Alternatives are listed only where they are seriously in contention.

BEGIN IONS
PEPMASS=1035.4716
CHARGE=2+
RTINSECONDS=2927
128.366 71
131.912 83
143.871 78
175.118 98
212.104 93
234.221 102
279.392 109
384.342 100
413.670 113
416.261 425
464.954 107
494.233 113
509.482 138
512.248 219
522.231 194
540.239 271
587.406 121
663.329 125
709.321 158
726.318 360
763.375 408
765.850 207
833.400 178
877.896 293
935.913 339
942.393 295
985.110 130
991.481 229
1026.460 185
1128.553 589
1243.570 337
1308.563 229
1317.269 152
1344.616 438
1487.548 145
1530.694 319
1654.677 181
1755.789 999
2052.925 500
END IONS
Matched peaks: 175.118 [y1] | 416.261 [y3] | 763.375 [y6] | 991.481 [y8] | 1128.553 [y9] | 1243.570 [y10] | 1344.616 [y11] | 1530.694 [y12] | 765.850 [y12++] | 877.896 [y14++] | 540.239 [b5] | 726.318 [b6] | 942.393 [b8] | 1654.677 [b14] | 522.231 [b5-H2O] | 512.248 [a5] | 1026.460 [precursor-H2O++]
Top candidate: SIDSHWTDHIDTMDQLR - 99%
Modifications: none
Chemical formula: C87H132N26O31S
Calculated mass: 2068.9273 Da
Precursor mass error: +0.7 ppm
Share of listed intensity explained: 55%
Bond coverage: 9 of 16
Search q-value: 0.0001
Taxon: Staphylococcus aureus
Order taken from the database: S1-D3, S4-H5, I10-D11, T12-D14, Q15-L16

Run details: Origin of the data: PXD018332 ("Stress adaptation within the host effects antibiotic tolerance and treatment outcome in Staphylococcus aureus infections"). organism=Staphylococcus aureus. Insoluble protein fraction digested with trypsin by microwave-assisted digestion (60°C, 30 min), dried, dissolved in 0.1% formic acid; nanoAcquity UPLC coupled to Q Exactive, HCD fragmentation. Sample details: extract: insoluble protein fraction, trypsin digest. Proteins were cut into peptides with trypsin. Data acquired on Q Exactive.